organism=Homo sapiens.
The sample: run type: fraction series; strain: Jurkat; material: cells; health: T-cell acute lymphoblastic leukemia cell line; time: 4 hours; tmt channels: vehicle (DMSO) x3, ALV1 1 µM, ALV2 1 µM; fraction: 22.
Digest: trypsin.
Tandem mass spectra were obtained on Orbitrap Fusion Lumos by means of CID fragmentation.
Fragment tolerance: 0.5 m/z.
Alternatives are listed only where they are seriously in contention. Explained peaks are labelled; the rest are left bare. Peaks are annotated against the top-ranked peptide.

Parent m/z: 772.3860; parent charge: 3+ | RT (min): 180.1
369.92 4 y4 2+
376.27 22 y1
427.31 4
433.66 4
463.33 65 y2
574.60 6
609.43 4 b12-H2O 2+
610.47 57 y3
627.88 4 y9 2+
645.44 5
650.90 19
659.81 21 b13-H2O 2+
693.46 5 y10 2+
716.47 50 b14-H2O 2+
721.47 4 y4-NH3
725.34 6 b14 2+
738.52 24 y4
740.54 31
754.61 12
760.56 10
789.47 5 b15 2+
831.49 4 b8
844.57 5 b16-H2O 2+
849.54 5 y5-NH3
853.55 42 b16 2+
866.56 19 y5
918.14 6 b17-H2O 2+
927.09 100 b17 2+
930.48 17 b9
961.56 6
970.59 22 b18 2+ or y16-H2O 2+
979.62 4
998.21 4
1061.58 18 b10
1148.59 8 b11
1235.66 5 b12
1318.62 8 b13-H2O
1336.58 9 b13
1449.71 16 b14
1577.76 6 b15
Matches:
#1 FPLGGDDEVMSSTLQQFSK(tmt): 99%
Mods: a TMT 6/10/11-plex tag on K19
Calculated monoisotopic mass: 2314.1354 Da
Mass error: +0.3 ppm
Explained intensity: 84%
Bond coverage: 11 of 18
Source protein: DCC-interacting protein 13-alpha (APPL1, Q9UKG1)
Protein positions: 73-91
Protein's organism: Homo sapiens
Order not shown by the fragments: F1-E8